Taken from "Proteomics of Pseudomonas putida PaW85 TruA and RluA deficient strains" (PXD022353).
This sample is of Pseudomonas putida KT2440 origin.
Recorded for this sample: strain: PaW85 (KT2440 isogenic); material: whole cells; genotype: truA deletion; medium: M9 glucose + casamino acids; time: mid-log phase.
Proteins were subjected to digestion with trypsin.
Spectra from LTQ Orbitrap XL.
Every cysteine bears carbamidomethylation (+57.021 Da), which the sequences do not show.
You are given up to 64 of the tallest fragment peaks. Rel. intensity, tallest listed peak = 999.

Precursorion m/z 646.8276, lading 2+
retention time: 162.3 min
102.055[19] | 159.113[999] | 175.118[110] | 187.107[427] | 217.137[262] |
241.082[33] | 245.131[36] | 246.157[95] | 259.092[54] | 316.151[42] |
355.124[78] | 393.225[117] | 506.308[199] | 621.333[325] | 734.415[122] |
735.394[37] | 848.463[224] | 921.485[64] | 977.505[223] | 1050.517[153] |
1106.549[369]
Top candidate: SVEENLDLFAR (confident, 99%)
Mods: none | Formula: C56H89N15O20 | Precursor mass error: -0.1 ppm | Intensity explained: 84% | Protein's organism: Pseudomonas putida | Measured neutral mass: 1291.641 Da | Residues the ladder does not order: S1-V2
Ions assigned:
y1	175.118
y2	246.157
y3	393.225
y4	506.308
y5	621.333
y6	734.415
y7	848.463
y8	977.505
y9	1106.549
b2	187.107
b3	316.151
a2	159.113
int EE-H2O	241.082
int EE	259.092
imm. E	102.055